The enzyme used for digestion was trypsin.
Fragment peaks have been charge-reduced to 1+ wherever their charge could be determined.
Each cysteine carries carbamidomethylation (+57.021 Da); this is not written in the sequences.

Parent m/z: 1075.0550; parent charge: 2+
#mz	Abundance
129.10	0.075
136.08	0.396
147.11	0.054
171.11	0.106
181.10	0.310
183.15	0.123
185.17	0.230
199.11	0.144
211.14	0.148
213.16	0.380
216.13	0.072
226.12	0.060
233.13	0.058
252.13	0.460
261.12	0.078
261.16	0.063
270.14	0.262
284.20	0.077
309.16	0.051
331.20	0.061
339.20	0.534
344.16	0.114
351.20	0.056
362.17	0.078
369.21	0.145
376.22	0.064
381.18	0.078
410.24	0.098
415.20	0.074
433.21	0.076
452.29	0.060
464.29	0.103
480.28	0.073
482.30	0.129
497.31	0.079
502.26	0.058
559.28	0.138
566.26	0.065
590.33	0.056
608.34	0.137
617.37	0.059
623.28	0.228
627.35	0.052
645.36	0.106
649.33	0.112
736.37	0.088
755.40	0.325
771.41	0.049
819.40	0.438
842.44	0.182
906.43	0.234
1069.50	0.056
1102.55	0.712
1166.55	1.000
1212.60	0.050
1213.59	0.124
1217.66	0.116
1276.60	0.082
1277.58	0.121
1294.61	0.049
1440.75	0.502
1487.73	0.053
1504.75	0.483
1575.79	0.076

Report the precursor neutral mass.
Neutral mass = 2 × (m/z − 1.00728) = 2148.095 Da.

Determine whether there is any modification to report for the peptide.
Yes. Reportable: oxidation on M18.

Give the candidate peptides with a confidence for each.
VLYPTAPLQPYSPVGGQM[Oxidation]SK
Posterior probability: 99%

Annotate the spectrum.
129.10,y1-H2O
136.08,imm. Y
147.11,y1
171.11,internal PT-CO
181.10,internal PT-H2O
183.15,internal PL-CO
185.17,a2
199.11,internal PT
211.14,internal PL
213.16,b2
216.13,y2-H2O
226.12,internal QP
233.13,internal YP-CO
252.13,internal PTA-H2O
261.12,internal YP
270.14,internal PTA
339.20,internal PLQ
344.16,internal YPT-H2O
362.17,internal YPT
376.22,b3
381.18,y3
410.24,internal APLQ
433.21,internal YPTA
480.28,internal PTAPL
502.26,y5-CH4SO
559.28,y6-CH4SO
566.26,y5
608.34,internal PTAPLQ
617.37,a6
623.28,y6
627.35,b6-H2O
645.36,b6
755.40,y8-CH4SO
819.40,y8
842.44,y9-CH4SO
906.43,y9
1069.50,y10
1102.55,y11-CH4SO
1166.55,y11
1276.60,y12-H2O
1277.58,y12-NH3
1294.61,y12
1440.75,y14-CH4SO
1487.73,y14-NH3
1504.75,y14
1575.79,y15

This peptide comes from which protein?
palmitoyl-protein hydrolase (LOC118264579, A0A9R0EGN1, Spodoptera frugiperda), residues 52 to 71 (other genes whose proteins hold it: 1).

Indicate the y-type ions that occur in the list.
y1, y3, y5, y6, y8, y9, y10, y11, y12, y14 and y15.

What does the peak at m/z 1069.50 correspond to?
It is y10 at m/z 1069.50: the last 10 residues (YSPVGGQMSK), charge 1+.

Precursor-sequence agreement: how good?
Expected m/z 1075.0535; deviation +1.4 ppm.